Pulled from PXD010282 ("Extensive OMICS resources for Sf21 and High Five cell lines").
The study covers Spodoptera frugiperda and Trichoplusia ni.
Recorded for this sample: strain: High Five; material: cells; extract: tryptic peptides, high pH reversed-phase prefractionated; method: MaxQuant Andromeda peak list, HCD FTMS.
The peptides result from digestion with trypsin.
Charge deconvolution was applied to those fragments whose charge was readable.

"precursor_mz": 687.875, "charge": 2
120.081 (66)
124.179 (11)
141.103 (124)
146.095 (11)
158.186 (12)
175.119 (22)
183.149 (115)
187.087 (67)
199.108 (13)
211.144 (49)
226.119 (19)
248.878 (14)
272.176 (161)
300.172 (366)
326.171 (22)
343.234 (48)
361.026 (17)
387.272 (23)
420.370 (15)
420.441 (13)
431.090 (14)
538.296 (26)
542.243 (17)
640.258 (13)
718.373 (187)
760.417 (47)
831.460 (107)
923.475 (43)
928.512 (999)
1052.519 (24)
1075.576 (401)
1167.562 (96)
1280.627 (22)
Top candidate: LWFPISEDIVR
Match probability: 0.99
Molecular formula: C66H99N15O17 | Monoisotopic mass: 1373.7343 Da | Explained intensity: 80% | Cleavages seen: 6 of 10 | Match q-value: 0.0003 | Neutral mass: 1373.735 Da
Annotated peaks: 120.081 Imm-F | 175.119 y1 | 183.149 PI-CO internal | 211.144 PI internal | 272.176 a2 | 300.172 b2 | 387.272 y3 | 538.296 y9++ | 542.243 PISED internal | 718.373 y6 | 831.460 y7 | 928.512 y8 | 1075.576 y9